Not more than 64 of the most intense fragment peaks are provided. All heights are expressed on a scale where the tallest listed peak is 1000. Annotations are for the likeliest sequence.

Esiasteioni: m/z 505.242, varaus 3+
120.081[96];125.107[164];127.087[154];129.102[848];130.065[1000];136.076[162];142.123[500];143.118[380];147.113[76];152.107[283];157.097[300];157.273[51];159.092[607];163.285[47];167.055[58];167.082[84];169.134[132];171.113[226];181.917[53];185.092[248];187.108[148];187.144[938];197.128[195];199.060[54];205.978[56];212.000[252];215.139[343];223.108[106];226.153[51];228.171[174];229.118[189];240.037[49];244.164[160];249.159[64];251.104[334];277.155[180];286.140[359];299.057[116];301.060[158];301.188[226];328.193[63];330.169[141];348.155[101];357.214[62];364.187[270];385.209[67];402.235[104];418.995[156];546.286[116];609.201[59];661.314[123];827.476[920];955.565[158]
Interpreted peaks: no assignments
Best candidate: not identified
Neutral mass: 1512.704 Da

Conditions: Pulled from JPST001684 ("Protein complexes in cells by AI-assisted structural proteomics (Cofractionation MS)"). Sample source (organism): Bacillus subtilis subsp. subtilis str. 168. Experimental condition: strain: 168. Cleavage enzyme: trypsin. Spectra from Q Exactive.